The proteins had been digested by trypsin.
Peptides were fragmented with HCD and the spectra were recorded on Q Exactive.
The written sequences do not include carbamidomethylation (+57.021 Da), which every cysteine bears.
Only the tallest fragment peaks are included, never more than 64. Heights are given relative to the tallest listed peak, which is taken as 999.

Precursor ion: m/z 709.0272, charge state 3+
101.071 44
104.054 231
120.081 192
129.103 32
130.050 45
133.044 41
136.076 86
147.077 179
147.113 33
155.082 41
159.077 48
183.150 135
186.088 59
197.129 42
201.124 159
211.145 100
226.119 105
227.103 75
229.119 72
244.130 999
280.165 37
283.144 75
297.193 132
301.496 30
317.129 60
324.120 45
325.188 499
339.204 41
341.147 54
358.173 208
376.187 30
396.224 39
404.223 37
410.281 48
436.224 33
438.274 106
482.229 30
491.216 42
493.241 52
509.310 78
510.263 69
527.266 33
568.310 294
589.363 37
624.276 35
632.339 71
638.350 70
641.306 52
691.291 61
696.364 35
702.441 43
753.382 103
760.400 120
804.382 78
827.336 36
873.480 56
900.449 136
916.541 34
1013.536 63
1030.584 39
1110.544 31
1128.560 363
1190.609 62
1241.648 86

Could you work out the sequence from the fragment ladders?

With a charge of 3+, the precursor at m/z 709.0272 amounts to 2124.060 Da as a neutral molecule.

From a start of water plus a proton (19.018), the y ions read from the C-terminal end:
y1 147.077: +128.059 = Q
y2 244.130: +97.053 = P
y3 358.173: +114.043 = N
y5 568.310: +210.137 = a gap consistent with L/I + P
y6 696.364: +128.054 = Q
What is left from the last y ion to MH+: 1428.70 = residues left unassigned

b series, read from the N-terminus, beginning at a proton (1.007):
b2 155.082: +154.075 = a gap consistent with G + P
b3 226.119: +71.037 = A
b4 325.188: +99.069 = V
b5 438.274: +113.086 = L/I
b6 509.310: +71.036 = A
b7 638.350: +129.040 = E
b8 753.382: +115.032 = D
b9 900.449: +147.067 = F
b10 1013.536: +113.087 = L/I
b11 1128.560: +115.024 = D
b12 1241.648: +113.088 = L/I

b 1241.648 plus y 696.364 differs from the neutral mass plus two protons by 188.06 = a gap consistent with G + M, or S + T

That gives [gap 154.075]AVLAEDFLDL[gap 188.06]Q[gap 210.137]NPQ; these steps do not settle the rest. Leu and Ile weigh the same, so both are written L.

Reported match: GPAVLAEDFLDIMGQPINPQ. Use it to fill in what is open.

GP accounts for the 154.075 gap (calc. 154.074).
MG accounts for the 188.06 gap (calc. 188.062).
PI accounts for the 210.137 gap (calc. 210.137).
Total: 2124.056 Da calculated, 2124.060 Da from the precursor.

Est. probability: 99%
Explained peaks:
| m/z | ion |
|---|---|
| 147.077 | y1+ |
| 244.130 | y2+ |
| 358.173 | y3+ |
| 568.310 | y5+ |
| 696.364 | y6+ |
| 155.082 | b2+ |
| 226.119 | b3+ |
| 325.188 | b4+ |
| 438.274 | b5+ |
| 509.310 | b6+ |
| 638.350 | b7+ |
| 753.382 | b8+ |
| 900.449 | b9+ |
| 1013.536 | b10+ |
| 1128.560 | b11+ |
| 1241.648 | b12+ |
| 130.050 | y1-NH3+ |
| 227.103 | y2-NH3+ |
| 341.147 | y3-NH3+ |
| 1110.544 | b11-H2O+ |
| 297.193 | a4+ |
| 183.150 | int PI-CO |
| 186.088 | int GQ |
| 201.124 | int LD-CO |
| 211.145 | int PI |
| 229.119 | int LD |
| 317.129 | int MGQ |
| 339.204 | int QPI |
| 376.187 | int DFL |
| 396.224 | int GQPI |
| 491.216 | int DFLD |
| 101.071 | imm(Q) |
| 104.054 | imm(M) |
| 120.081 | imm(F) |